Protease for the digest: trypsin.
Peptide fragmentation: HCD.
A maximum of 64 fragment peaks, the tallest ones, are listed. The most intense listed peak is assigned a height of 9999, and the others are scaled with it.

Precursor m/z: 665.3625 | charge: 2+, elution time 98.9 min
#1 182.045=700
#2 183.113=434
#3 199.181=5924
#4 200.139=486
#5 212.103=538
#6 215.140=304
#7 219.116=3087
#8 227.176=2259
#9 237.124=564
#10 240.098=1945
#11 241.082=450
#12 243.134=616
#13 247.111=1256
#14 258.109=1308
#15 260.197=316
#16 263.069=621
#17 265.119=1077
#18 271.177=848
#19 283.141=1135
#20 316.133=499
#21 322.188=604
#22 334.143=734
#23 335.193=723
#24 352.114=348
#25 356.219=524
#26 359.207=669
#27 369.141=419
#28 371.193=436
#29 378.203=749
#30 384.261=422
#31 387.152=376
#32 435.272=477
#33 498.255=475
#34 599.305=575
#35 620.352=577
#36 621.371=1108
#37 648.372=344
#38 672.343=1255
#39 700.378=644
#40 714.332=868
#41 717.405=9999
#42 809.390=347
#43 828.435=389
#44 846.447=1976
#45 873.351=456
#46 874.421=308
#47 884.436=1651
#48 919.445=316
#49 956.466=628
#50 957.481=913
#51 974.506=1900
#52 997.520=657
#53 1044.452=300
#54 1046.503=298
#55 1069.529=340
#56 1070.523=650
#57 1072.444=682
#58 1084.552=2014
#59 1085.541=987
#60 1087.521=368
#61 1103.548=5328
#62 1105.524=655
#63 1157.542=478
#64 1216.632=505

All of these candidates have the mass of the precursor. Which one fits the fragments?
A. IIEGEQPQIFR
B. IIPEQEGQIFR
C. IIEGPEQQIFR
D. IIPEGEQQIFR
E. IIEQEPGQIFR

Selected: E, IIEQEPGQIFR.

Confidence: very strong
Explained peaks: 717.405 y_6 | 199.181 a_2 | 1103.548 y_9 | 227.176 b_2 | 846.447 y_7 | 240.098 internal EQ-H2O | 974.506 y_8 | 258.109 internal EQ | 283.141 internal PGQ | 1085.541 y_9-H2O | 957.481 y_8-NH3 | 359.207 y_6^2 | 700.378 y_6-NH3 | 243.134 internal IE | 322.188 y_2 | 620.352 y_5 | 356.219 b_3 | 1216.632 y_10 | 435.272 y_3 | 371.193 internal IEQ | 369.141 internal EQE-H2O | 828.435 y_7-H2O | 387.152 internal EQE | 215.140 internal IE-CO
Probably co-isolated: M(+15.99)VSLGIDTYSTK, 2+, precursor 665.83. Ions: 247.111 b_2 | 334.143 b_3 | 335.193 y_3 | 498.255 y_4 | 599.305 y_5 | 714.332 y_6 | 884.436 y_8 | 997.520 y_9 | 1084.552 y_10